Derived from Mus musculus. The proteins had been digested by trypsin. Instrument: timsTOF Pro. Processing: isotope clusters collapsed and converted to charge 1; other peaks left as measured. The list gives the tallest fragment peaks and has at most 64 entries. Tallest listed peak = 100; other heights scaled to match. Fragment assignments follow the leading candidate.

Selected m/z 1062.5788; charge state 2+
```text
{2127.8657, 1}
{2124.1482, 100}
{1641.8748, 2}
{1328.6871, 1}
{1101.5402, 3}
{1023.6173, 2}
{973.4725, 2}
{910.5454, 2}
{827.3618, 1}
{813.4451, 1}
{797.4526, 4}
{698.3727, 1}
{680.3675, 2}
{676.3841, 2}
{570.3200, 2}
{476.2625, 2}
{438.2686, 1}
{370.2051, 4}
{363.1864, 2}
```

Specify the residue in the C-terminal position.
Lysine, symbol K.

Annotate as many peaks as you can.
y3 363.1864, b4 370.2051, y4 476.2625, b6 570.3200, y6 676.3841, b7-H2O 680.3675, b7 698.3727, b8 797.4526, y7 813.4451, b9 910.5454, y8 973.4725, b10 1023.6173, y9 1101.5402, y14 1641.8748, precursor 2124.1482

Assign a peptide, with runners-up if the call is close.
#1 GAQLLSQVLLQC(+57.02)HSLLSEK | 0.99

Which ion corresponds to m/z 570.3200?
m/z 570.3200 represents b6, namely the first 6 residues (GAQLLS), charge 1+.

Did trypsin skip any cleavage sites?
The peptide contains none.

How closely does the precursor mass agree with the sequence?
Error +1.0 ppm vs. calculated m/z 1062.5777.